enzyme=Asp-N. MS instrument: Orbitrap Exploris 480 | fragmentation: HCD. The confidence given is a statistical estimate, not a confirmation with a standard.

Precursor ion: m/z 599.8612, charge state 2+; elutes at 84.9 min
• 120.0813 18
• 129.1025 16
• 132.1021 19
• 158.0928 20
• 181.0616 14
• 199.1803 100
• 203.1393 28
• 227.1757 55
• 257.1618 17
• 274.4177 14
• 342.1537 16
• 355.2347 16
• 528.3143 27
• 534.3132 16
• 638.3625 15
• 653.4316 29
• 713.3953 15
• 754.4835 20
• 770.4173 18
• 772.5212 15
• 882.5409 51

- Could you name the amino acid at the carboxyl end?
  L/I (leucine or isoleucine).

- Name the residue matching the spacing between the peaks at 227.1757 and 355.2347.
  Gap 128.0590: glutamine (Q), residue mass 128.0586.

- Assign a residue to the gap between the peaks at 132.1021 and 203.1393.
  A residue mass of 71.0371, that of alanine (A), matches the observed gap of 71.0372.

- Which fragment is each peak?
  132.1021 = y1 +L; 203.1393 = y2 +A; 227.1757 = b2 +IL; 355.2347 = b3 +Q; 653.4316 = b6 +KGI; 754.4835 = b7 +T; 882.5409 = b8 +Q; 534.3132 = b10++ +NA; 199.1803 = a2; 257.1618 = internal-QK

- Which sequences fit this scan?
  #1 ILQKGITQNAL (confidence 0.99)